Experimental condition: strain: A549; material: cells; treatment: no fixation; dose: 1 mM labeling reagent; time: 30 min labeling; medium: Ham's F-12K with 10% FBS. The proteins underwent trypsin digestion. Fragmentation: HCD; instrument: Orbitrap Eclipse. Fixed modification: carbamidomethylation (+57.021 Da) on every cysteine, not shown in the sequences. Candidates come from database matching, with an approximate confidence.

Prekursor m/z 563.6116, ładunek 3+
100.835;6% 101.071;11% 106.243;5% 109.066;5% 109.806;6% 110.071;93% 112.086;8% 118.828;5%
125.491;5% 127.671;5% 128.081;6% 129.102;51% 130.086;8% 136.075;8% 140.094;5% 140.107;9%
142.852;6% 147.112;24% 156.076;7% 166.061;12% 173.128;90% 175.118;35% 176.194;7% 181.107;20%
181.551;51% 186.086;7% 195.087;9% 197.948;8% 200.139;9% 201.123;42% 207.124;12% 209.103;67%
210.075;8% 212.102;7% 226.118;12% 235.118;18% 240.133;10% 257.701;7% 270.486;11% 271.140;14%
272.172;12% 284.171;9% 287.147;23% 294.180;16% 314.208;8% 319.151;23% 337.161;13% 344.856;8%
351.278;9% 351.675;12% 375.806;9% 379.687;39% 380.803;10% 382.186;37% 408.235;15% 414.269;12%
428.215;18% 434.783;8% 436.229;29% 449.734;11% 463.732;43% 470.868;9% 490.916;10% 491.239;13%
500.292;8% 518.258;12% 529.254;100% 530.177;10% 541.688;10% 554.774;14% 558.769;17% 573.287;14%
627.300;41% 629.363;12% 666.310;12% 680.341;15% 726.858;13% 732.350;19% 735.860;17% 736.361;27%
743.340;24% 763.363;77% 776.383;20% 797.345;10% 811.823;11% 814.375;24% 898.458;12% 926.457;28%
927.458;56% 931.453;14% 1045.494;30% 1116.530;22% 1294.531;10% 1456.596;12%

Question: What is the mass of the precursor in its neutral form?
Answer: With 1.00728 as the proton mass, (m/z − 1.00728) × 3 = 1687.813 Da.

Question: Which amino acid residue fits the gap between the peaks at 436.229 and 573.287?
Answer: The peaks are 137.058 apart, matching histidine (H) with residue mass 137.059.

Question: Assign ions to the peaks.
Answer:
- y1, 175.12
- y2, 272.17
- y4, 529.25
- y5, 666.31
- y6, 763.36
- y6++, 382.19
- y8, 931.45
- y10, 1045.49
- y11, 1116.53
- y11++, 558.77
- y12++, 627.30
- y15++, 776.38
- b2, 209.10
- b3, 337.16
- b4, 436.23
- b5, 573.29
- b5++, 287.15
- b8++, 379.69
- b9++, 428.22
- b10, 926.46
- b10++, 463.73
- y14-NH3++, 732.35
- b3-H2O, 319.15
- a2, 181.11
- a4, 408.24
- a10, 898.46
- internal AGG, 186.09
- internal PH-CO, 207.12
- internal GGP, 212.10
- internal GPA, 226.12
- internal PH, 235.12
- imm. Q, 101.07
- imm. H, 110.07
- imm. R-NH3, 112.09

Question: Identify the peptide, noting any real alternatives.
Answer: HAQVHAGGPAPHPCPR
Est. probability: 99%
Alternative assignments: none found

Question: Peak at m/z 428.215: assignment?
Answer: At m/z 428.215: b9++, corresponding to the first 9 residues (HAQVHAGGP), charge 2+.

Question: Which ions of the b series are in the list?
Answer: b2, b3, b4, b5, b8, b9 and b10.

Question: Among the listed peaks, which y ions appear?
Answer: y1, y2, y4, y5, y6, y8, y10, y11, y12 and y15.

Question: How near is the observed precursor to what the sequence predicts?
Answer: m/z calculated: 563.6111. Resulting error: +0.9 ppm.